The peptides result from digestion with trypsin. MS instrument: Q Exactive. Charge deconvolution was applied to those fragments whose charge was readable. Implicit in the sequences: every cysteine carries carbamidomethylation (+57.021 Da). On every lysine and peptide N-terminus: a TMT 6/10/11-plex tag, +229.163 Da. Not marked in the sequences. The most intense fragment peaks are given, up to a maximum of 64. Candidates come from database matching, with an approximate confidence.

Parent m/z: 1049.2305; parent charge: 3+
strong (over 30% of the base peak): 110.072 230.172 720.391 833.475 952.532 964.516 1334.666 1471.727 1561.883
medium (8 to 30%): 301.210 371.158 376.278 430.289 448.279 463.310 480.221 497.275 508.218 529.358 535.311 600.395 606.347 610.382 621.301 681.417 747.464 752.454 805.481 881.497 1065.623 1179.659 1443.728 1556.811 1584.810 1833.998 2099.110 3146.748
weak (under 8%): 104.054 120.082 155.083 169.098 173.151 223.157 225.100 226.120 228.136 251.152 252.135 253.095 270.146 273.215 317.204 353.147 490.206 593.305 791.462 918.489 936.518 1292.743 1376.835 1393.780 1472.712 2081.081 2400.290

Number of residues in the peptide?
Its length is 26 residues.

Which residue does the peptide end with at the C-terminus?
Lysine (K)

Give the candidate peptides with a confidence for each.
AFSANLMPGTDHLPATLNIAEAAFSK (very strong)

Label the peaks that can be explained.
imm M = 104.054, imm H = 110.072, imm F = 120.082, int. PG = 155.083, int. PA = 169.098, int. HL-CO = 223.157, int. DH-CO = 225.100, int. NL = 228.136, tag ion = 230.172, int. HL = 251.152, int. PAT-H2O = 252.135, int. DH = 253.095, int. PAT = 270.146, a1 = 273.215, b1 = 301.210, int. PGTD = 371.158, y1 = 376.278, b2 = 448.279, y2 = 463.310, int. PATLN = 497.275, int. PGTDH = 508.218, b3 = 535.311, b4 = 606.347, y3 = 610.382, int. PGTDHL = 621.301, y4 = 681.417, b5 = 720.391, y5 = 752.454, a6 = 805.481, b6 = 833.475, y6 = 881.497, a7 = 936.518, y7 = 952.532, b7 = 964.516, y8 = 1065.623, y9 = 1179.659, y10 = 1292.743, b11 = 1334.666, a12 = 1443.728, b12 = 1471.727, a13 = 1556.811, y13 = 1561.883, b13 = 1584.810, b18 = 2081.081

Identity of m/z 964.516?
It is b7 at m/z 964.516: the first 7 residues (AFSANLM), charge 1+.

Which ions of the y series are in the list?
y1, y2, y3, y4, y5, y6, y7, y8, y9, y10 and y13.

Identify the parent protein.
Aspartate aminotransferase family protein (aptA, Q0KEZ8), residues 166 to 191.

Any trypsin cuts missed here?
No missed cleavages.